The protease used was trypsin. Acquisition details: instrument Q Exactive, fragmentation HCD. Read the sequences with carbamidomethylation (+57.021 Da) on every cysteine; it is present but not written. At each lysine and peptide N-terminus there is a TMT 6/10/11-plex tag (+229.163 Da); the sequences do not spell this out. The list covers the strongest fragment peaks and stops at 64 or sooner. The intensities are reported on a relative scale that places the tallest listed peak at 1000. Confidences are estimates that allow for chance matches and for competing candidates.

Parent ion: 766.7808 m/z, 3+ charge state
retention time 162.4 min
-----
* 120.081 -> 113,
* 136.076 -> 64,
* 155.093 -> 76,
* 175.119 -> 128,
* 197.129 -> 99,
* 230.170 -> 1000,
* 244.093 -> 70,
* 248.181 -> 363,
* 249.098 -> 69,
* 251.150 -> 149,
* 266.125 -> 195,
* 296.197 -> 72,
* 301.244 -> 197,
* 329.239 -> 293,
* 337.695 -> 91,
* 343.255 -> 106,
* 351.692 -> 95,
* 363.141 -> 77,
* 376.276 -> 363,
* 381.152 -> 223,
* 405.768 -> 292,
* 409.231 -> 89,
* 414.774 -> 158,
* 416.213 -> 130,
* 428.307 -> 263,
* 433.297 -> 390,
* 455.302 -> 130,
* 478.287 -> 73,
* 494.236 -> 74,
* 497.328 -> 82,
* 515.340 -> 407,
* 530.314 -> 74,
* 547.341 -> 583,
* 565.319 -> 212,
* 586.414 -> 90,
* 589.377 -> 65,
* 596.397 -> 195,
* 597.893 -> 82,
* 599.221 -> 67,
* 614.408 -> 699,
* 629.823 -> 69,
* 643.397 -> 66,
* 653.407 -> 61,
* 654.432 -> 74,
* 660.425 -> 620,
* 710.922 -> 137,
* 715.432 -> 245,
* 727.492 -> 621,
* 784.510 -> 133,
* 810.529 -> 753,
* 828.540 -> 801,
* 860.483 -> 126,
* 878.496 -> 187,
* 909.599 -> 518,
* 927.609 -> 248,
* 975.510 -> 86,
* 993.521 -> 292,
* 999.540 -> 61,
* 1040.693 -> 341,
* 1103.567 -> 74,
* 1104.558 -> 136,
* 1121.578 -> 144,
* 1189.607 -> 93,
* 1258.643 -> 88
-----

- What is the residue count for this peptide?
  The peptide has 16 residues.

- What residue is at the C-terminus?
  Lysine, written K.

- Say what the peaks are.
  230.170	whole tag
244.093	int. QD
251.150	int. LH
266.125	int. HQ
301.244	a1
329.239	b1
376.276	y1
381.152	int. HQD
428.307	b2
433.297	y2
494.236	int. LHQD
497.328	b3-H2O
515.340	b3
530.314	y3-NH3
547.341	y3
586.414	a4
589.377	b9(2+)
596.397	b4-H2O
599.221	int. HQDW[Dioxidation]
614.408	b4
629.823	y8(2+)
643.397	y4-NH3
653.407	b10(2+)
660.425	y4
710.922	b11(2+)
727.492	b5
810.529	b6-H2O
828.540	b6
878.496	y5
909.599	b7-H2O
927.609	b7
975.510	y6-H2O
993.521	y6
1040.693	b8
1103.567	y7-H2O
1104.558	y7-NH3
1121.578	y7
1258.643	y8

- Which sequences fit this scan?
  VVSVLTVLHQDW[Dioxidation]LNGK (90%)

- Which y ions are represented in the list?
  y1, y2, y3, y4, y5, y6, y7 and y8.

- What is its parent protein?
  Immunoglobulin gamma-1 heavy chain (P0DOX5), residues 304 to 319 (shared; other genes: 3).

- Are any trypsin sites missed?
  Zero missed sites.

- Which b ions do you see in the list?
  b1, b2, b3, b4, b5, b6, b7, b8, b9, b10 and b11.